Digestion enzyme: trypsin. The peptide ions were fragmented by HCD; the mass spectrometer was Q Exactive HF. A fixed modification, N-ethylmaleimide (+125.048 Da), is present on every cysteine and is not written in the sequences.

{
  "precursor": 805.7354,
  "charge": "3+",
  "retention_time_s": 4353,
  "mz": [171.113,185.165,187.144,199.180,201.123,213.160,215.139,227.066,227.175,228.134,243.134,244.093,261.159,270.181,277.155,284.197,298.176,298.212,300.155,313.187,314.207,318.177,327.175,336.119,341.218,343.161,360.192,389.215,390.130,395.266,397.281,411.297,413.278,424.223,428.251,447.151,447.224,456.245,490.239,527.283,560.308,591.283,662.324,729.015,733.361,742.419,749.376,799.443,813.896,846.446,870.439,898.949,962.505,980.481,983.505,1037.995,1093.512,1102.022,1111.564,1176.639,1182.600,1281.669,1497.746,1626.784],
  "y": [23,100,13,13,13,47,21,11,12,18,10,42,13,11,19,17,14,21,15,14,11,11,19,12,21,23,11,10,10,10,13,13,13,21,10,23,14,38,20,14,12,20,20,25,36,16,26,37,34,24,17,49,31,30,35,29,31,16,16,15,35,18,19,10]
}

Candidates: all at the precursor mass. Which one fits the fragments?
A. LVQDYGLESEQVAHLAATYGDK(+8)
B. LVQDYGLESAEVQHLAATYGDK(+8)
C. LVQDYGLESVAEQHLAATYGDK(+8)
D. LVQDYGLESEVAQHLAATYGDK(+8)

Chosen: D (LVQDYGLESEVAQHLAATYGDK(+8)).

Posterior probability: 99%
Peak identities: 327.175 (y_3); 490.239 (y_4); 591.283 (y_5); 662.324 (y_6); 733.361 (y_7); 846.446 (y_8); 983.505 (y_9); 1111.564 (y_10); 1182.600 (y_11); 1281.669 (y_12); 1497.746 (y_14); 749.376 (y_14++); 1626.784 (y_15); 813.896 (y_15++); 870.439 (y_16++); 898.949 (y_17++); 980.481 (y_18++); 1037.995 (y_19++); 1102.022 (y_20++); 213.160 (b_2); 341.218 (b_3); 456.245 (b_4); 1093.512 (y_20-NH3++); 185.165 (a_2); 428.251 (a_4); 171.113 (GL internal); 215.139 (LE-CO internal); 228.134 (VQ internal); 243.134 (LE internal); 244.093 (QD internal); 300.155 (GLE internal); 336.119 (DYG internal); 343.161 (VQD internal)